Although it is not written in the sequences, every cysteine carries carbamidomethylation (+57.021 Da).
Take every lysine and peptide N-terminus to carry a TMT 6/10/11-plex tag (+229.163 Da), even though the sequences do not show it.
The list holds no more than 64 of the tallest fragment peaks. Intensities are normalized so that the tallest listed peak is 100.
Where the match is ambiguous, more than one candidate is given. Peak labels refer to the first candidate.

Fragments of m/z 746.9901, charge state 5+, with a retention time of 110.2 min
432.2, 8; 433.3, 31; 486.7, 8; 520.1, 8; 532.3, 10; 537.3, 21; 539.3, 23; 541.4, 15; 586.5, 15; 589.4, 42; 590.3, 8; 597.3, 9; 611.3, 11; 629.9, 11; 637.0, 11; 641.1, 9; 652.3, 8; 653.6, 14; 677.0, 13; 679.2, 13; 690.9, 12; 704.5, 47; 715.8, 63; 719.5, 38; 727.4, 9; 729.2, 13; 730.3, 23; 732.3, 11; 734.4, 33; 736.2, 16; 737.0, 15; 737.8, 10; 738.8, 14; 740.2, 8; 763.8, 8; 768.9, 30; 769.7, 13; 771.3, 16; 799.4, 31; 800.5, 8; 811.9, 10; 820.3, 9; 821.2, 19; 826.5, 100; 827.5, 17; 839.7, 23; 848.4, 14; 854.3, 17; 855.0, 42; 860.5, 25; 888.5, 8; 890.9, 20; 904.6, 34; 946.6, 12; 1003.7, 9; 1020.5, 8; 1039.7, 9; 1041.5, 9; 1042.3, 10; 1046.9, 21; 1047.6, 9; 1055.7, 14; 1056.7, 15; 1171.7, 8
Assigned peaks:
ion	m/z
y2	539.3
y7^2	586.5
y3 or b4-17	652.3
b11^2	679.2
y16^3	704.5
y4	799.4
y4 13C	800.5
y5	946.6
b17^2	1003.7
b8	1039.7
y16^2	1055.7
y7	1171.7
Assignment: VSRPEAAVPGYQHPSEAMNAHTPQFFIYK, 90%
Modified residues: only the fixed ones
Formula: C165[13C]8H258N42[15N]2O46S
Backbone bonds with an ion: 8 of 28
Protein match: Ubiquitin carboxyl-terminal hydrolase 19 (USP19, O94966)
Location: 965-993
Observed mass: 3729.914 Da

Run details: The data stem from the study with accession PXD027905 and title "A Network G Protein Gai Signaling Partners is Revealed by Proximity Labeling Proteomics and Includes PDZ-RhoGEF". Species sampled: Homo sapiens. The digesting enzyme was trypsin. Fragmentation was carried out by CID, with Orbitrap Fusion as the instrument. MS2 resolution: low (0.5 m/z tolerance).